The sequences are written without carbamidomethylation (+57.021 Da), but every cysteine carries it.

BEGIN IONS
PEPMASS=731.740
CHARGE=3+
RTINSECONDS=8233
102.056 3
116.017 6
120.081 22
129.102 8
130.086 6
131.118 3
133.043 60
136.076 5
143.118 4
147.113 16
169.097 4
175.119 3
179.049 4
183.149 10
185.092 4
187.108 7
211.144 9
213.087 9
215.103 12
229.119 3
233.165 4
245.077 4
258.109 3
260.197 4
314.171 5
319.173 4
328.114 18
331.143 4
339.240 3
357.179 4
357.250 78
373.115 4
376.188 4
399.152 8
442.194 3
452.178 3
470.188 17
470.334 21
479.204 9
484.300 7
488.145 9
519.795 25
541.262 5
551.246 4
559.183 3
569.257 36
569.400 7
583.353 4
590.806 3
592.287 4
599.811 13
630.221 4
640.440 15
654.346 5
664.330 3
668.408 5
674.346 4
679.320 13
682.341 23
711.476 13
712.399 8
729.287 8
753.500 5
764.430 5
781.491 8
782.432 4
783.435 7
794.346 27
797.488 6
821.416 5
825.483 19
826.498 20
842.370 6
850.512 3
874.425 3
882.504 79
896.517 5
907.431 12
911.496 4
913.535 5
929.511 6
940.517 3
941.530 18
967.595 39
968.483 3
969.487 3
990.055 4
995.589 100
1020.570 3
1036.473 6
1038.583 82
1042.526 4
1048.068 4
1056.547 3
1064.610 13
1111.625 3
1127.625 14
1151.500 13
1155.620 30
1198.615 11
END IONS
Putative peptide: VDVIRELGICPDDAAVIPIK
Confidence in the match: 0.99
Modifications: only the fixed ones | Intensity explained: 73% | Bond coverage: 17 of 19 | From protein: Prolactin-inducible protein (PIP, P12273) | Position in protein: 114-133 | Precursor neutral mass: 2192.198 Da
Interpreted peaks:
- y1+, 147.113
- y2+, 260.197
- y3+, 357.250
- y4+, 470.334
- y5+, 569.400
- y6+, 640.440
- y7+, 711.476
- y8+, 826.498
- y9+, 941.530
- y10+, 1038.583
- y10++, 519.795
- y11+, 1198.615
- y11++, 599.811
- y17++, 940.517
- y18++, 990.055
- b2+, 215.103
- b3+, 314.171
- b5+, 583.353
- b6+, 712.399
- b7+, 825.483
- b8+, 882.504
- b9+, 995.589
- b10+, 1155.620
- y1-H2O+, 129.102
- y1-NH3+, 130.086
- y3-H2O+, 339.240
- y10-H2O+, 1020.570
- y11-H2O++, 590.806
- a2+, 187.108
- a7+, 797.488
- a9+, 967.595
- a10+, 1127.625
- internal-IP-CO, 183.149
- internal-PD-CO, 185.092
- internal-IP, 211.144
- internal-PD, 213.087
- internal-DAA, 258.109
- internal-PDD, 328.114
- internal-GIC, 331.143
- internal-DAAV, 357.179
- internal-CPD, 373.115
- internal-PDDA, 399.152
- internal-PDDAA, 470.188
- internal-CPDD, 488.145
- internal-PDDAAV, 569.257
- imm E, 102.056
- imm C(cam), 133.043

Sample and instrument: Sample: Homo sapiens. Experimental condition: material: stimulated saliva; extract: LysC and trypsin digest; method: nano-LC C18 reversed phase, Q Exactive HF, top12 DDA HCD. Dissociation method: HCD.